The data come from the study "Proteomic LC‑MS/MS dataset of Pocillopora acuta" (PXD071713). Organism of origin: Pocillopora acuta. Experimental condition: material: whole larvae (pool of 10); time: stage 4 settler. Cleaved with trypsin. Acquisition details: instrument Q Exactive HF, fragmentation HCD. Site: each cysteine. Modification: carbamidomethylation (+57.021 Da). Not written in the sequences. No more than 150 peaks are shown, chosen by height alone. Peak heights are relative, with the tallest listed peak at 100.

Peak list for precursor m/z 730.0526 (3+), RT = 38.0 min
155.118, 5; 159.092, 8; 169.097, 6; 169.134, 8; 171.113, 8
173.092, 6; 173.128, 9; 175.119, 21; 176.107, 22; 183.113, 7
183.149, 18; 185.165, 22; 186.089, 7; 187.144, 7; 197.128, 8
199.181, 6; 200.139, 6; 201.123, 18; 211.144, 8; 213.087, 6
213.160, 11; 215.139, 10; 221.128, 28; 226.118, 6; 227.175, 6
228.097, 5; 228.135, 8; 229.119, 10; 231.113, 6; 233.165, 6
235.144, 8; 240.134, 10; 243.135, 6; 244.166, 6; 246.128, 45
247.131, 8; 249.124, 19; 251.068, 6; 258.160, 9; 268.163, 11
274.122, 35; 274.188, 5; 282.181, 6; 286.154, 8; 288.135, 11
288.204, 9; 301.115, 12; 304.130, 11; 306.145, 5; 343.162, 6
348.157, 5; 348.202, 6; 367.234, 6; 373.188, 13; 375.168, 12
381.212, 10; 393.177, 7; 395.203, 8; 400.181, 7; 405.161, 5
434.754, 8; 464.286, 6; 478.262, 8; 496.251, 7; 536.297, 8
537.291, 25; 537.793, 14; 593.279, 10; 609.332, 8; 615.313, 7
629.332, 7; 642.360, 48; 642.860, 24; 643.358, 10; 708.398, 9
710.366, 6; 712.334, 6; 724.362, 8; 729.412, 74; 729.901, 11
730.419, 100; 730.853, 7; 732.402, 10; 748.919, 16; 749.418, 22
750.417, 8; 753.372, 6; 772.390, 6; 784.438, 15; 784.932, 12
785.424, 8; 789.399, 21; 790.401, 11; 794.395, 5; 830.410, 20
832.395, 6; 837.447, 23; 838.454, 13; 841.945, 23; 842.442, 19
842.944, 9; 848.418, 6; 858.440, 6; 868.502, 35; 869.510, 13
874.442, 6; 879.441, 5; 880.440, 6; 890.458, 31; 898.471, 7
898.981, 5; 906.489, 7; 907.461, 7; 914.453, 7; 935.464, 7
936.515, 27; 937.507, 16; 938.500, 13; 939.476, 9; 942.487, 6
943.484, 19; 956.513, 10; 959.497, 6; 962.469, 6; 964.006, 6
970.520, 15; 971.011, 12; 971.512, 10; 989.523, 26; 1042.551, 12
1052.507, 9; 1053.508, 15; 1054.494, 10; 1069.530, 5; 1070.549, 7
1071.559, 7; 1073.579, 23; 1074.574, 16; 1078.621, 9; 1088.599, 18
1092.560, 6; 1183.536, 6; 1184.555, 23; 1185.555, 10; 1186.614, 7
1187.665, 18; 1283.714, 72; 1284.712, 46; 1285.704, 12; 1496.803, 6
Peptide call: FTGSIDAGGVPIHVEVITGYR
Certainty: very strong, 99%
Mass error: +1.6 ppm | Backbone bonds with an ion: 15 of 20 | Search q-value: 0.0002 | Precursor neutral mass: 2187.136 Da
Interpreted peaks: 175.119 -> y1; 395.203 -> y3; 496.251 -> y4; 609.332 -> y5; 708.398 -> y6; 837.447 -> y7; 936.515 -> y8; 1073.579 -> y9; 537.291 -> y9(2+); 1283.714 -> y11; 642.360 -> y11(2+); 748.919 -> y14(2+); 784.438 -> y15(2+); 841.945 -> y16(2+); 970.520 -> y19(2+); 249.124 -> b2; 306.145 -> b3; 393.177 -> b4; 231.113 -> b2-18; 288.135 -> b3-18; 375.168 -> b4-18; 221.128 -> a2; 186.089 -> int(AGG); 301.115 -> int(DAGG); 348.202 -> int(PIH); 367.234 -> int(GVPI); 537.793 -> y9(2+) iso1; 642.860 -> y11(2+) iso1; 643.358 -> y11(2+) iso2; 749.418 -> y14(2+) iso1; 838.454 -> y7 iso1; 842.442 -> y16(2+) iso1; 842.944 -> y16(2+) iso2; 1074.574 -> y9 iso1; 1284.712 -> y11 iso1
Looks chimeric with: ICVVVGTITDDLR, charge 2, m/z 730.89; its peaks: 274.122 -> b2; 288.204 -> y2; 373.188 -> b3; 890.458 -> y8; 989.523 -> y9; 1088.599 -> y10; 1187.665 -> y11